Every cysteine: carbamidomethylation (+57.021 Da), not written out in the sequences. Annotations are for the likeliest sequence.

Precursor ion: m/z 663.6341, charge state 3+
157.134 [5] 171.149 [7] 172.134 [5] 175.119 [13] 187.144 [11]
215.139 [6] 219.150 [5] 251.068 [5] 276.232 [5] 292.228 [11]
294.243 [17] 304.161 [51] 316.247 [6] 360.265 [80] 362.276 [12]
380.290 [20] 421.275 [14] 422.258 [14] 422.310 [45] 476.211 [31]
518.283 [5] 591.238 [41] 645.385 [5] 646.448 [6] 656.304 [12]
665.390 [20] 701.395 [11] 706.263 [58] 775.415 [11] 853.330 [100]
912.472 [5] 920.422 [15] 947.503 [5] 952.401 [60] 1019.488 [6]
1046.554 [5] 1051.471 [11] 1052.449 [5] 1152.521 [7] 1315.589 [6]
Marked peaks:
y1+	175.12
a2+	187.14
b2+	215.14
y2+	304.16
y4+	476.21
y5+	591.24
b6-H2O+	656.30
y6+	706.26
y7+	853.33
b8-H2O+	920.42
y8+	952.40
b9-H2O+	1019.49
y9+	1051.47
y10+	1152.52
y11+	1315.59
Top hit: LTDASWYTVVFDDGDER (prob. 99%)
Monoisotopic mass: 1987.8800 Da | Intensity explained: 56% | Bond coverage: 11 of 16 | Protein match: AT-rich interactive domain-containing protein 4A (ARID4A, P29374) | Protein positions: 83-99 | Organism: Homo sapiens | Precursor neutral mass: 1987.880 Da

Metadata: Sample: Homo sapiens. Conditions of this sample: strain: U2OS; treatment: untreated; time: 0 h; extract: His10-SUMO-2 conjugate purification (denaturing). Proteolysis was carried out with trypsin. Fragmentation was carried out by HCD.